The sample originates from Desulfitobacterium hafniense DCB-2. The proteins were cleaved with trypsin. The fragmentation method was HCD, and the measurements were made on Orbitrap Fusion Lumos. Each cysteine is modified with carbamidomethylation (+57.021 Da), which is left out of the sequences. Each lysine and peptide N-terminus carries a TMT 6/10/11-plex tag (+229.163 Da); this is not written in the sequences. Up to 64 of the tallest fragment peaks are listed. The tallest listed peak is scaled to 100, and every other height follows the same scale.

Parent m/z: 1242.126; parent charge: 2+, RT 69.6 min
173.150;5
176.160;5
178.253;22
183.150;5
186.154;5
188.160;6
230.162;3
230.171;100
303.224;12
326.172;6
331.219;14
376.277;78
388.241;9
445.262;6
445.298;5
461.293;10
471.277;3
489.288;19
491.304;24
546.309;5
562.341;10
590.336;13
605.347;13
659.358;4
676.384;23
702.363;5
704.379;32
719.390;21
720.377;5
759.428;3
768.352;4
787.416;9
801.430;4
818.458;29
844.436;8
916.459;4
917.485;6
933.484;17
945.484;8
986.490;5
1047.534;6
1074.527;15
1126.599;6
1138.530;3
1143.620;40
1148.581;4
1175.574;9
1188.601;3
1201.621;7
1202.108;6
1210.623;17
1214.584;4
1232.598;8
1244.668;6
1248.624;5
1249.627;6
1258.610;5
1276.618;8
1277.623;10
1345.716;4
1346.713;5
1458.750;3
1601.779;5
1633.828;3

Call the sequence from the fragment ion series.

The precursor's neutral mass is 2482.237 Da, given m/z 1242.126 and charge 2+.

y series, C-terminal residue first, counted from water plus a proton (19.018):
y1 376.277: +357.259 = K(+229.16)
y2 491.304: +115.027 = D
y3 605.347: +114.043 = N
y4 719.390: +114.043 = N
y5 818.458: +99.068 = V
y6 933.484: +115.026 = a gap consistent with D
y8 1143.620: +210.136 = a gap that could be L/I + P
y9 1244.668: +101.048 = T
y10 1345.716: +101.048 = T
From the final y ion to the whole peptide (MH+): 1137.53 = an open gap

From the N-terminus, the b series, with one proton (1.007) as its origin:
b1 331.219: +330.212 = T with the terminal +229.16
b2 388.241: +57.022 = G
b3 489.288: +101.047 = T
b4 590.336: +101.048 = T
b5 704.379: +114.043 = N
b(n) 1138.530: +434.151 = an open gap

What the steps support is TGTTN[gap 434.151]TT[gap 210.136][gap 115.026]VNNDK; they leave the rest open.

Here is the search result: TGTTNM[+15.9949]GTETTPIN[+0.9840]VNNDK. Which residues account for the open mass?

M[+15.9949]GTE weighs 434.147, for the gap of 434.151.
PI weighs 210.137, for the gap of 210.136.
N[+0.9840] weighs 115.027, for the gap of 115.026.
Peptide mass: 2482.226 Da (calculated).

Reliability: 98%
Fragment ions: 376.277 is y1 | 491.304 is y2 | 605.347 is y3 | 719.390 is y4 | 818.458 is y5 | 933.484 is y6 | 1143.620 is y8 | 1244.668 is y9 | 1345.716 is y10 | 331.219 is b1 | 388.241 is b2 | 489.288 is b3 | 590.336 is b4 | 704.379 is b5 | 1138.530 is b9 | 702.363 is y4-NH3 | 801.430 is y5-NH3 | 916.459 is y6-NH3 | 1126.599 is y8-NH3 | 471.277 is b3-H2O | 787.416 is b6-CH4SO | 844.436 is b7-CH4SO | 945.484 is b8-CH4SO | 1074.527 is b9-CH4SO | 1175.574 is b10-CH4SO | 1276.618 is b11-CH4SO | 1601.779 is b14-CH4SO | 303.224 is a1 | 461.293 is a3 | 562.341 is a4 | 676.384 is a5 | 326.172 is int PIN[+0.9840] | 230.171 is cleaved tag | 1277.623 is b11-CH4SO 13C | 1346.713 is y10 13C